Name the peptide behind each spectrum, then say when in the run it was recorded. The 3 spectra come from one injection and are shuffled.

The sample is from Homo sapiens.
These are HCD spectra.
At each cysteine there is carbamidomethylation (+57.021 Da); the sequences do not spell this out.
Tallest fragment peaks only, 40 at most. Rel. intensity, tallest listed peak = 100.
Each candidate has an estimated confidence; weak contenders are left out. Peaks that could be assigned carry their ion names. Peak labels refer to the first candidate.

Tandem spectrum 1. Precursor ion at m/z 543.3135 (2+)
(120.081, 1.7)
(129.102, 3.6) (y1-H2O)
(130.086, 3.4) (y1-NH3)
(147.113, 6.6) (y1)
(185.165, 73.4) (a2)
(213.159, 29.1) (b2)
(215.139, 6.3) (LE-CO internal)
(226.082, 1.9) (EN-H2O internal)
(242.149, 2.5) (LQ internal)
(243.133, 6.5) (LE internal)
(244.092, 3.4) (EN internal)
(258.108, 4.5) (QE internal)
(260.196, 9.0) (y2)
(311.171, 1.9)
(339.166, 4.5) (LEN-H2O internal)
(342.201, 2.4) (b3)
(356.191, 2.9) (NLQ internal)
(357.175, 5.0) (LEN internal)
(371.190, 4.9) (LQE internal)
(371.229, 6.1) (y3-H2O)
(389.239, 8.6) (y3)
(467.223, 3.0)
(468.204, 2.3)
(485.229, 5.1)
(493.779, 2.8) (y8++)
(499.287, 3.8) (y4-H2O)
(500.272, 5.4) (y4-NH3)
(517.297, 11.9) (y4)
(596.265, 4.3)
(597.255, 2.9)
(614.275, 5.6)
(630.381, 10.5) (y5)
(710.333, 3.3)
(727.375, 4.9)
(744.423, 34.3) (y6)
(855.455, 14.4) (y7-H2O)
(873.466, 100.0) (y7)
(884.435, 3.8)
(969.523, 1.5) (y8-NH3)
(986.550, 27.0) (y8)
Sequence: VLENLQELK
Posterior probability: 99%
RT: 36.0 min

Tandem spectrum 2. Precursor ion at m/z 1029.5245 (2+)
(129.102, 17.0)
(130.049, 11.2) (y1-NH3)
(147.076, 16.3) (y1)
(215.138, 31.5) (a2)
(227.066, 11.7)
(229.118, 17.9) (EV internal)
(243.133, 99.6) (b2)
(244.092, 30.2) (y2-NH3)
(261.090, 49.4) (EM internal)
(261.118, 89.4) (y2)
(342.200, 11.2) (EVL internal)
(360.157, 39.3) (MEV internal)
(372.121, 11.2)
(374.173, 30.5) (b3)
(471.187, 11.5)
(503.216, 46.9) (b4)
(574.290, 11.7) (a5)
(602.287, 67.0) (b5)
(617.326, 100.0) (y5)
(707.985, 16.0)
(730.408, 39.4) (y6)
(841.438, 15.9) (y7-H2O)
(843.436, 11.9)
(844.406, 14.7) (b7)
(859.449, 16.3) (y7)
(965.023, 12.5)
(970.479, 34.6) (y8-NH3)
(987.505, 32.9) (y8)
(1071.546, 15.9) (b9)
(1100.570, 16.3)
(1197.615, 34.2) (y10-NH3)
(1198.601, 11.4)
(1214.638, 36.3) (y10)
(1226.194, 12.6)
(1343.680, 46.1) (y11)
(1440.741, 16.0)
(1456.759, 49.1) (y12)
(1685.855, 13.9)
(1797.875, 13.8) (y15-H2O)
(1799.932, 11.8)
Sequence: LEMEVLENLQELKDLNQ
Posterior probability: 99%
RT: 52.6 min

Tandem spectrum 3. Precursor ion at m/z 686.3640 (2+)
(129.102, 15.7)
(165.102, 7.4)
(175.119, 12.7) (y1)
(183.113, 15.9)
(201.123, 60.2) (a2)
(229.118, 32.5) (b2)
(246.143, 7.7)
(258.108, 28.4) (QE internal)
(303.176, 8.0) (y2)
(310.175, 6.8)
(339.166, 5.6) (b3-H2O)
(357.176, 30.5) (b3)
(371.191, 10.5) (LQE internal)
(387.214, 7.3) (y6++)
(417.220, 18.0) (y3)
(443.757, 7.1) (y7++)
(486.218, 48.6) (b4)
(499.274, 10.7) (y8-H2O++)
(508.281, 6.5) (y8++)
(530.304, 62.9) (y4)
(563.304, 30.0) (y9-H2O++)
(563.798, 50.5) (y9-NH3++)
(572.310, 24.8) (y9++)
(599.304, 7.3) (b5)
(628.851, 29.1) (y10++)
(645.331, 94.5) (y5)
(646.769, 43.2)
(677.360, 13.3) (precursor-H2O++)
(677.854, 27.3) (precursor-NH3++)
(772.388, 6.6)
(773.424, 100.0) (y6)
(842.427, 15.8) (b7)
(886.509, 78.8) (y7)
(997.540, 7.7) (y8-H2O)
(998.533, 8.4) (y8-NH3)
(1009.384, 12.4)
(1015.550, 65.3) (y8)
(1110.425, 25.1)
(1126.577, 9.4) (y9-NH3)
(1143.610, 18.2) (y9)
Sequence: N(deam)LQELKDLNQR
Posterior probability: 99%
RT: 33.6 min